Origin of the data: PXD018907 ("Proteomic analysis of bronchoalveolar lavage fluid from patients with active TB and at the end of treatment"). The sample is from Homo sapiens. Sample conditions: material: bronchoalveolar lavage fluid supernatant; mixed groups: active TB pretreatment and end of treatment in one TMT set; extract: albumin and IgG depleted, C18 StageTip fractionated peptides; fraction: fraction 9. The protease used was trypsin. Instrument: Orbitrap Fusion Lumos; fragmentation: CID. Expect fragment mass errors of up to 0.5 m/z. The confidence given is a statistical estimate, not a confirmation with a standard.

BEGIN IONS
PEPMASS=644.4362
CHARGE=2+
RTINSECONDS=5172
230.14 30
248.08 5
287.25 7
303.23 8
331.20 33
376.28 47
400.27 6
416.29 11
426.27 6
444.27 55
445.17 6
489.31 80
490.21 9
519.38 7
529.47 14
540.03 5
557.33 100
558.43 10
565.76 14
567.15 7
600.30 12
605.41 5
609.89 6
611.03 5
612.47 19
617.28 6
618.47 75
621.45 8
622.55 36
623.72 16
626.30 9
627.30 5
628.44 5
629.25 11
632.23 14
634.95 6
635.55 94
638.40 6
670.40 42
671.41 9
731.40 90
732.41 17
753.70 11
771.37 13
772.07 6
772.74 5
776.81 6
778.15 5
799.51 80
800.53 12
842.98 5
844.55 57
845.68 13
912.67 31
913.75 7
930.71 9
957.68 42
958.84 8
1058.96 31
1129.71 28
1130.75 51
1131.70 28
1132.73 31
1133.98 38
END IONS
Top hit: [TMT6plex]-ITLLELK[TMT6plex] (0.75); [TMT6plex]-TILLELK[TMT6plex] (0.20)
These differ by one swap of neighbours.
Observed mass: 1286.858 Da
Matched peaks under the best match: y1 = 376.28, y2 = 489.31, y3 = 618.47, y4 = 731.40, y5 = 844.55, b2 = 444.27, b3 = 557.33, b4 = 670.40, b5 = 799.51, b6 = 912.67, y3-18 = 600.30, b2-18 = 426.27, a2 = 416.29, a3 = 529.47, precursor-18^2 = 635.55, b2 13C = 445.17, y2 13C = 490.21, b3 13C = 558.43, b4 13C = 671.41, y4 13C = 732.41, b5 13C = 800.53, y5 13C = 845.68, b6 13C = 913.75